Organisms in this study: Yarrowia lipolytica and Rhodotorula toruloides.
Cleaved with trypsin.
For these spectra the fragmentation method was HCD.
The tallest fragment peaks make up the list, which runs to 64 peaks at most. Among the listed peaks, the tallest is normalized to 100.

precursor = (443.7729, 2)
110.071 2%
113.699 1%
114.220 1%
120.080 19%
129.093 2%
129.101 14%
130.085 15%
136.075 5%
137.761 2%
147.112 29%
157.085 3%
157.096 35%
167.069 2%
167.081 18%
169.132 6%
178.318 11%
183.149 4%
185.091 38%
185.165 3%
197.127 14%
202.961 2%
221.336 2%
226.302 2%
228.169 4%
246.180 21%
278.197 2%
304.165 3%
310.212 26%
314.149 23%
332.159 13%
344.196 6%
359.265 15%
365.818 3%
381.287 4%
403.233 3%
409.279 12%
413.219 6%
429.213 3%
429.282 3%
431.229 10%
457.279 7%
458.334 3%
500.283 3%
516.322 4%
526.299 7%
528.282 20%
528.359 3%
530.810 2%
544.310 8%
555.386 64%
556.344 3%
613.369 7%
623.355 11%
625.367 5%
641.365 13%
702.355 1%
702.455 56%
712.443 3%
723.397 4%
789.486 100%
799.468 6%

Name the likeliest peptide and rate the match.
PSFPVIVK 0.99

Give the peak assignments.
y_7 (789.49), y_5 (555.39), y_6 (702.46), b_2 (185.09), a_2 (157.10), y_1 (147.11), int(PVI) (310.21), b_3-H2O (314.15), y_2 (246.18), b_5 (528.28), Imm-F (120.08), b_2-H2O (167.08), y_3 (359.27), y_1-NH3 (130.09), y_1-H2O (129.10), int(PV) (197.13), b_3 (332.16), b_6 (641.37), int(PVIV) (409.28), b_6-H2O (623.36), int(SFPV) (431.23), a_6 (613.37), int(FPVI) (457.28), int(PV-CO) (169.13), int(FPV) (344.20), y_2-H2O (228.17), b_4 (429.21), a_3 (304.17), a_5 (500.28), y_4 (458.33), y_5++ (278.20)

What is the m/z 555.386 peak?
Peak at m/z 555.386, assigned y_5: the last 5 residues (PVIVK), charge 1+.

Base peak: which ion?
It is y_7 at m/z 789.486: the last 7 residues (SFPVIVK), charge 1+.